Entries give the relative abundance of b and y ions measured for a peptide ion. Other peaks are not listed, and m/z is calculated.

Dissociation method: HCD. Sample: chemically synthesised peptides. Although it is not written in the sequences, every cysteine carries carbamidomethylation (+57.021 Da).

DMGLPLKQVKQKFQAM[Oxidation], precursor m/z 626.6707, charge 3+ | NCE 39
166.0532: 31% "y1"
237.0903: 22% "y2"
247.0747: 66% "b2"
304.0962: 100% "b3"
365.1489: 4% "y3"
417.1802: 3% "b4"
448.7366: 1% "y7^2"
512.2173: 4% "y4"
626.3475: 12% "y10^2"
682.8896: 4% "y11^2"
731.4160: 21% "y12^2"
768.3709: 5% "y6"
816.4687: 3% "y14^2"
883.4706: 2% "b8"
896.4658: 8% "y7"
995.5342: 5% "y8"
1123.5929: 3% "y9"
1251.6877: 2% "y10"

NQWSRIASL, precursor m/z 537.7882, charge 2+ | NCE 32
132.1019: 13% "y1"
219.1339: 25% "y2"
243.1088: 21% "b2"
336.6642: 3% "b5^2"
393.2063: 2% "b6^2"
429.1881: 4% "b3"
559.3562: 5% "y5"
646.3882: 47% "y6"
672.3212: 8% "b5"
785.4053: 5% "b6"
832.4676: 100% "y7"
856.4424: 10% "b7"
943.4744: 8% "b8"

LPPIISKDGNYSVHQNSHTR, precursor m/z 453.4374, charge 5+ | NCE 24
211.1441: 44% "b2"
293.8109: 7% "y7^3"
371.6832: 7% "y6^2"
421.2809: 6% "b4"
440.2126: 34% "y7^2"
489.7468: 16% "y8^2"
533.2629: 17% "y9^2"
548.2609: 9% "y14^3"
577.2715: 36% "y15^3"
614.3005: 12% "y5"
614.7945: 14% "y10^2"
614.9662: 100% "y16^3"
652.6609: 39% "y17^3"
685.0118: 23% "y18^3"
700.3267: 8% "y12^2"
742.3591: 10% "y6"
757.8402: 13% "y13^2"

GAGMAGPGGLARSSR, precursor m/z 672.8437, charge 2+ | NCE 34
129.0659: 8% "b2"
175.1190: 85% "y1"
186.0873: 81% "b3"
317.1278: 52% "b4"
349.1830: 51% "y3"
388.1649: 13% "b5"
445.1864: 12% "b6"
450.7541: 58% "y9^2"
479.2649: 100% "y10^2"
514.7834: 70% "y11^2"
580.3036: 28% "y12^2"
608.8144: 60% "y13^2"
644.3329: 10% "y14^2"
746.4268: 10% "y7"
900.5010: 38% "y9"
957.5225: 59% "y10"
996.5043: 12% "b12"
1028.5596: 27% "y11"
1170.5684: 36% "b14"

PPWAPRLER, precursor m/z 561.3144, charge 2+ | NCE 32
175.1190: 49% "y1"
195.1128: 4% "b2"
304.1616: 2% "y2"
335.7034: 2% "y5^2"
371.2219: 2% "y6^2"
381.1921: 5% "b3"
417.2456: 2% "y3"
452.2292: 6% "b4"
464.2616: 15% "y7^2"
474.2585: 6% "b8^2"
512.7880: 100% "y8^2"
670.3995: 7% "y5"
741.4366: 5% "y6"
927.5159: 8% "y7"
947.5098: 24% "b8"
1024.5687: 9% "y8"

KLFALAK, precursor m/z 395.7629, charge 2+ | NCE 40
147.1128: 99% "y1"
218.1499: 100% "y2"
242.1863: 8% "b2"
331.2340: 46% "y3"
389.2547: 3% "b3"
402.2711: 32% "y4"
460.2918: 15% "b4"
549.3395: 33% "y5"
573.3759: 3% "b5"
662.4236: 12% "y6"